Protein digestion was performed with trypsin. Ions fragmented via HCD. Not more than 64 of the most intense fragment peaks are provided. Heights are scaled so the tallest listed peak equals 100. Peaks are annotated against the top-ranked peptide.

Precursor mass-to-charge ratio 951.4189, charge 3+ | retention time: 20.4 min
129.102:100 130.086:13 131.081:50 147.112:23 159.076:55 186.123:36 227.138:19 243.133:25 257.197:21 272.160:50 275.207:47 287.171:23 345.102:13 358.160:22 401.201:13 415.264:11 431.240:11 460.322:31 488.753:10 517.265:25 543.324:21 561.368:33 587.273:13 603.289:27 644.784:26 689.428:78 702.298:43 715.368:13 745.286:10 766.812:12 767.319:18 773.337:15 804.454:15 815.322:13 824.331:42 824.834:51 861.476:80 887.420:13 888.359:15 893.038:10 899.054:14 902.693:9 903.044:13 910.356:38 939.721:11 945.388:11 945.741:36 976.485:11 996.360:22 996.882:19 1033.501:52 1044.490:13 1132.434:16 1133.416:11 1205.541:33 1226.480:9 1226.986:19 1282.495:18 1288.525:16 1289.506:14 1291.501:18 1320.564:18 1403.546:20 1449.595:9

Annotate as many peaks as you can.
147.112 → y(1)
275.207 → y(2)
460.322 → y(4)
561.368 → y(5)
689.428 → y(7)
804.454 → y(8)
861.476 → y(9)
431.240 → y(9)++
488.753 → y(10)++
517.265 → y(11)++
603.289 → y(13)++
159.076 → b(2)
272.160 → b(3)
401.201 → b(4)
1044.490 → b(9)
587.273 → b(10)++
644.784 → b(11)++
702.298 → b(12)++
766.812 → b(13)++
824.331 → b(14)++
910.356 → b(16)++
1289.506 → b(25)++
129.102 → y(1)-H2O
130.086 → y(1)-NH3
257.197 → y(2)-H2O
815.322 → b(14)-H2O++
131.081 → a(2)
945.741 → prec-NH3+++
186.123 → int GK
243.133 → int LE
287.171 → int TGK
345.102 → int DGDG
358.160 → int LED
415.264 → int TGKK
767.319 → b(13)++ M+1
824.834 → b(14)++ M+1

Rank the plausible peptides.
SALEDKERDEDDEDGDGDGDGATGKKK - confident, 99%

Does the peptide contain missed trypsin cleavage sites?
4, located after K6, R8, K25 and K26.